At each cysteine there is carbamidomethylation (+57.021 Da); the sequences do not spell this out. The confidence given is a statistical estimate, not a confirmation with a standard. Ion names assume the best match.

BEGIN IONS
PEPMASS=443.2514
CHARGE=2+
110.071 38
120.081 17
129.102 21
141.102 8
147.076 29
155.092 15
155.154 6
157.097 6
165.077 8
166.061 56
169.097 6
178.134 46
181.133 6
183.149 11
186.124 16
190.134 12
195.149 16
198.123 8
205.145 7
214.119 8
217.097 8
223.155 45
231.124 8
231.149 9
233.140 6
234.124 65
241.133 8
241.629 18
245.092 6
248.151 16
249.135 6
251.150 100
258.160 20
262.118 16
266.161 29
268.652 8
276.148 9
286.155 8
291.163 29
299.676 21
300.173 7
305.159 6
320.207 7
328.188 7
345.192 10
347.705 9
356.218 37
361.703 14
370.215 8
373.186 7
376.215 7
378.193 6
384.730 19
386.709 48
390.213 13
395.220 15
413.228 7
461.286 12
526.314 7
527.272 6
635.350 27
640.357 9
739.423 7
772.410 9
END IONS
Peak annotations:
110.071	H immonium
120.081	F immonium
147.076	y2
223.155	a2
233.140	b2-H2O
251.150	b2
361.703	b6-NH3²⁺
370.215	b6²⁺
378.193	y7-NH3²⁺
386.709	y7²⁺
390.213	b7-NH3²⁺
413.228	internal-HKF
526.314	b4
527.272	internal-HKFN
635.350	y6
640.357	b5
739.423	b6
772.410	y7
Sequence: LHKFNVGA, probability 98%
Modified residues: none
Elemental formula: C41H64N12O10
Calculated monoisotopic mass: 884.4868 Da
Precursor error: +1.6 ppm
Intensity explained: 37%
Bond coverage: 5 of 7
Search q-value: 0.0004
Order not fixed by the main ion series: K3-F4, G7-A8

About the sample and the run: Source organism: Mytilus galloprovincialis. The sample: material: digestive gland. enzyme=trypsin. Note that the instrument was LTQ Orbitrap Velos.